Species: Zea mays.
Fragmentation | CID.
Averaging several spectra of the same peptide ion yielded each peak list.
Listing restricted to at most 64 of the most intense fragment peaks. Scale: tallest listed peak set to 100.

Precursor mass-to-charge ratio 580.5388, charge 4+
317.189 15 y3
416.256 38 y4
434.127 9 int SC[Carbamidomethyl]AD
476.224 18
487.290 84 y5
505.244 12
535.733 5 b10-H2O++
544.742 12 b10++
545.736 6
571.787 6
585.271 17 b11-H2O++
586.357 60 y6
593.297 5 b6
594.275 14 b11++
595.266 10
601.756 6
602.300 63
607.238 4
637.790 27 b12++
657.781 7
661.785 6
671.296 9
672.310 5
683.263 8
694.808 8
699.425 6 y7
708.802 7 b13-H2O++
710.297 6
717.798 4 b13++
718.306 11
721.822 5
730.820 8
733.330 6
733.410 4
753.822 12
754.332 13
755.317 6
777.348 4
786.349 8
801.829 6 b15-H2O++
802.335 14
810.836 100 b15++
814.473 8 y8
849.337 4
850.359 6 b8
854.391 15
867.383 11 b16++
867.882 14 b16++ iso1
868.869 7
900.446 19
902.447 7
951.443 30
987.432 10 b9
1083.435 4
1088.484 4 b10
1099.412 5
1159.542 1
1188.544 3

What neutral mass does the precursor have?
2318.126 Da. Working: subtract the proton mass 1.00728 from the m/z, then multiply by 4.

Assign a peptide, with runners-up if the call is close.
{"AALEHAC[Carbamidomethyl]PHTVSC[Carbamidomethyl]ADIVAVAAR": 0.99}